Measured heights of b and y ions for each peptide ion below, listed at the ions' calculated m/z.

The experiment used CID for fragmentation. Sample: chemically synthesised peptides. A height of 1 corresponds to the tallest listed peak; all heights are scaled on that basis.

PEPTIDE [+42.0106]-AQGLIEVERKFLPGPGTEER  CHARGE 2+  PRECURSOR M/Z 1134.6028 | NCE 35
412.219 0.220 (b4)
433.204 0.010 (y3)
525.303 0.150 (b5)
534.252 0.020 (y4)
591.273 0.030 (y5)
615.828 0.010 (y11²⁺)
654.346 0.120 (b6)
657.364 0.020 (b11²⁺)
688.326 0.160 (y6)
693.878 0.680 (y12²⁺)
745.348 0.120 (y7)
753.414 0.050 (b7)
758.399 0.030 (y13²⁺)
762.433 0.010 (b13²⁺)
807.934 0.580 (y14²⁺)
842.400 1.000 (y8)
867.981 0.030 (b16²⁺)
872.455 0.060 (y15²⁺)
882.457 0.040 (b8)
928.997 0.050 (y16²⁺)
955.484 0.290 (y9)
983.026 0.040 (b18²⁺)
985.539 0.040 (y17²⁺)
1014.050 0.150 (y18²⁺)
1038.558 0.260 (b9)
1047.547 0.070 (b19²⁺)
1078.079 0.050 (y19²⁺)
1102.553 0.340 (y10)
1166.653 0.210 (b10)
1230.648 0.370 (y11)
1313.721 0.200 (b11)
1386.749 0.030 (y12)
1426.805 0.570 (b12)
1523.858 0.040 (b13)
1580.880 0.140 (b14)
1677.932 0.010 (b15)
1734.954 0.020 (b16)
1965.044 0.190 (b18)

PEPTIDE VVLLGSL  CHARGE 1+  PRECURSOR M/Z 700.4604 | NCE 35
199.144 0.040 (b2)
219.134 0.030 (y2)
276.155 0.030 (y3)
312.228 0.440 (b3)
389.239 0.470 (y4)
425.312 0.630 (b4)
482.334 0.630 (b5)
502.324 0.840 (y5)
569.366 1.000 (b6)
601.392 0.040 (y6)

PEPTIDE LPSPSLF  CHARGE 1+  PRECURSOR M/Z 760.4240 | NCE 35
279.170 0.150 (y2)
298.176 0.190 (b3)
366.202 0.030 (y3)
395.229 0.040 (b4)
463.255 1.000 (y4)
482.261 0.250 (b5)
550.287 0.250 (y5)
595.345 0.970 (b6)
647.340 0.320 (y6)

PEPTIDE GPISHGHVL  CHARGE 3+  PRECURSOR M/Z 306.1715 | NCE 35
132.102 0.050 (y1)
155.081 0.120 (b2)
231.170 0.040 (y2)
246.632 0.020 (b5²⁺)
268.166 0.020 (b3)
281.658 0.050 (y5²⁺)
325.174 0.170 (y6²⁺)
343.672 0.140 (b7²⁺)
368.229 0.010 (y3)
381.716 1.000 (y7²⁺)
393.206 0.180 (b8²⁺)
425.251 0.030 (y4)
430.243 0.110 (y8²⁺)

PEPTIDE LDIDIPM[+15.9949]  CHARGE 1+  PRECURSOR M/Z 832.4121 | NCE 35
263.106 1.000 (y2)
342.202 0.040 (b3)
376.190 0.040 (y3)
457.229 0.180 (b4)
491.217 0.020 (y4)
570.313 0.410 (b5)
604.301 0.020 (y5)
667.366 0.050 (b6)

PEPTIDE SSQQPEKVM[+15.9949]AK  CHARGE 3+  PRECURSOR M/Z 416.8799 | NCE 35
147.113 0.079 (y1)
175.071 0.184 (b2)
296.678 0.026 (y5²⁺)
365.185 0.013 (y3)
393.193 0.013 (b7²⁺)
409.726 0.250 (y7²⁺)
431.188 0.039 (b4)
464.254 0.132 (y4)
473.755 0.237 (y8²⁺)
516.245 0.013 (b9²⁺)
537.784 1.000 (y9²⁺)
551.763 0.053 (b10²⁺)
581.300 0.303 (y10²⁺)
592.349 0.013 (y5)
818.444 0.026 (y7)

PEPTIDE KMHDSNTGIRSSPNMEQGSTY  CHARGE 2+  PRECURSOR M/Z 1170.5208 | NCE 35
512.229 0.020 (b4)
570.783 0.010 (b10²⁺)
713.304 0.010 (b6)
828.883 0.020 (b15²⁺)
893.404 0.020 (b16²⁺)
957.433 0.020 (b17²⁺)
972.424 0.020 (y18²⁺)
984.457 0.010 (b9)
985.944 0.010 (b18²⁺)
1026.420 0.020 (y9)
1029.460 0.030 (b19²⁺)
1040.953 0.060 (y19²⁺)
1079.984 0.040 (b20²⁺)
1106.473 1.000 (y20²⁺)
1140.558 0.020 (b10)
1314.622 0.020 (b12)
1356.585 0.030 (y12)
1526.690 0.010 (y14)
1627.738 0.010 (y15)
1656.758 0.010 (b15)
1785.801 0.020 (b16)
1828.813 0.050 (y17)
1943.840 0.010 (y18)

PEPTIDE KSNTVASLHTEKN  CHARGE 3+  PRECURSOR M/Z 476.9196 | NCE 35
216.134 0.043 (b2)
261.156 0.085 (y2)
265.650 0.043 (b5²⁺)
314.656 0.340 (y5²⁺)
371.198 0.043 (y6²⁺)
390.198 0.128 (y3)
414.714 0.106 (y7²⁺)
431.225 0.085 (b4)
450.233 0.064 (y8²⁺)
469.756 0.043 (b9²⁺)
491.246 0.383 (y4)
499.767 0.064 (y9²⁺)
520.280 0.149 (b10²⁺)
530.293 0.085 (b5)
550.291 0.170 (y10²⁺)
584.801 0.340 (b11²⁺)
601.330 0.106 (b6)
607.312 0.234 (y11²⁺)
628.305 0.277 (y5)
648.849 0.596 (b12²⁺)
650.828 1.000 (y12²⁺)
688.362 0.128 (b7)
741.389 0.043 (y6)
801.446 0.255 (b8)
828.421 0.106 (y7)
899.458 0.149 (y8)
938.505 0.021 (b9)
998.527 0.043 (y9)
1168.596 0.043 (b11)

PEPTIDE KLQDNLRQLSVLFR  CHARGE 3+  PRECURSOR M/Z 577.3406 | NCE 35
175.119 0.010 (y1)
242.186 0.020 (b2)
435.271 0.050 (y3)
485.272 0.080 (b4)
498.783 0.020 (b8²⁺)
509.811 0.020 (y8²⁺)
534.340 0.030 (y4)
555.325 0.040 (b9²⁺)
566.353 0.090 (y9²⁺)
621.372 0.070 (y5)
623.375 0.270 (y10²⁺)
648.375 0.020 (b11²⁺)
680.888 0.190 (y11²⁺)
704.917 0.040 (b12²⁺)
734.456 0.020 (y6)
744.918 0.800 (y12²⁺)
778.451 0.010 (b13²⁺)
801.460 1.000 (y13²⁺)
862.515 0.030 (y7)